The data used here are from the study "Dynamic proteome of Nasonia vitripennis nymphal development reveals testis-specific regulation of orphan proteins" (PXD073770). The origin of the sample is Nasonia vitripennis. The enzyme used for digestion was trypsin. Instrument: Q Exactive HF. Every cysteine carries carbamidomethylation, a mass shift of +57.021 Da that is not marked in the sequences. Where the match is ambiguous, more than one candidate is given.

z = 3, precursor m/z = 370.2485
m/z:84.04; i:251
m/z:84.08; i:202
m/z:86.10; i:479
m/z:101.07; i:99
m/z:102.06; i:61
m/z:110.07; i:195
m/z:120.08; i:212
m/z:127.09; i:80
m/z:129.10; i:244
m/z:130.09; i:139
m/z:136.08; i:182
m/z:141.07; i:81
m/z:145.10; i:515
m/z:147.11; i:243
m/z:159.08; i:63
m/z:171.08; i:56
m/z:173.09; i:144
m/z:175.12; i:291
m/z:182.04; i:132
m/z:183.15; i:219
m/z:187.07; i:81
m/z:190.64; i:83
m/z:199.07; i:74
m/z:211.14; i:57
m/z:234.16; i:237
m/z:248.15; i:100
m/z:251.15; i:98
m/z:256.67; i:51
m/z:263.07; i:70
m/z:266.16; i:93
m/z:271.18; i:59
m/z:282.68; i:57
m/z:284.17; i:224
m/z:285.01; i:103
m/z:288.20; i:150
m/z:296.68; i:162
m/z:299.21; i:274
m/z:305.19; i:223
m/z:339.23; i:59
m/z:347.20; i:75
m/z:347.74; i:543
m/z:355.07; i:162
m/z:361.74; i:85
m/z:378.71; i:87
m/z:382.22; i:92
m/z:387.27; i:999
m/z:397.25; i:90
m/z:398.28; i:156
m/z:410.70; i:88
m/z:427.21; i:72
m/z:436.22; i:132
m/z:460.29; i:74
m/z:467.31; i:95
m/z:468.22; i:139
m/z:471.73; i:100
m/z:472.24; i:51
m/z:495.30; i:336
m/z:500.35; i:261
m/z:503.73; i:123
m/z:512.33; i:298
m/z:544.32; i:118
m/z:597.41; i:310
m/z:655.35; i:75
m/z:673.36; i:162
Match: RKLNPIVLR
Est. probability: 99%
PTMs: none
Molecular formula: C50H93N17O11
Precursor mass error: -0.3 ppm
Backbone bonds with an ion: 6 of 8
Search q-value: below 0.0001
Ion assignments:
m/z:84.04; i:251; label:?
m/z:84.08; i:202; label:Imm-K-NH3
m/z:86.10; i:479; label:Imm-L/I
m/z:101.07; i:99; label:?
m/z:102.06; i:61; label:?
m/z:110.07; i:195; label:?
m/z:120.08; i:212; label:?
m/z:127.09; i:80; label:?
m/z:129.10; i:244; label:?
m/z:130.09; i:139; label:?
m/z:136.08; i:182; label:?
m/z:141.07; i:81; label:?
m/z:145.10; i:515; label:?
m/z:147.11; i:243; label:?
m/z:159.08; i:63; label:?
m/z:171.08; i:56; label:?
m/z:173.09; i:144; label:?
m/z:175.12; i:291; label:y1
m/z:182.04; i:132; label:?
m/z:183.15; i:219; label:?
m/z:187.07; i:81; label:?
m/z:190.64; i:83; label:b3-H2O 2+
m/z:199.07; i:74; label:?
m/z:211.14; i:57; label:?
m/z:234.16; i:237; label:?
m/z:248.15; i:100; label:b4-NH3 2+
m/z:251.15; i:98; label:?
m/z:256.67; i:51; label:b4 2+
m/z:263.07; i:70; label:?
m/z:266.16; i:93; label:?
m/z:271.18; i:59; label:y2-NH3
m/z:282.68; i:57; label:?
m/z:284.17; i:224; label:?
m/z:285.01; i:103; label:?
m/z:288.20; i:150; label:y2
m/z:296.68; i:162; label:b5-NH3 2+
m/z:299.21; i:274; label:y5 2+
m/z:305.19; i:223; label:b5 2+
m/z:339.23; i:59; label:?
m/z:347.20; i:75; label:?
m/z:347.74; i:543; label:?
m/z:355.07; i:162; label:?
m/z:361.74; i:85; label:b6 2+
m/z:378.71; i:87; label:?
m/z:382.22; i:92; label:?
m/z:387.27; i:999; label:y3
m/z:397.25; i:90; label:?
m/z:398.28; i:156; label:b3
m/z:410.70; i:88; label:?
m/z:427.21; i:72; label:?
m/z:436.22; i:132; label:?
m/z:460.29; i:74; label:?
m/z:467.31; i:95; label:?
m/z:468.22; i:139; label:?
m/z:471.73; i:100; label:?
m/z:472.24; i:51; label:?
m/z:495.30; i:336; label:b4-NH3
m/z:500.35; i:261; label:y4
m/z:503.73; i:123; label:?
m/z:512.33; i:298; label:b4
m/z:544.32; i:118; label:?
m/z:597.41; i:310; label:y5
m/z:655.35; i:75; label:?
m/z:673.36; i:162; label:?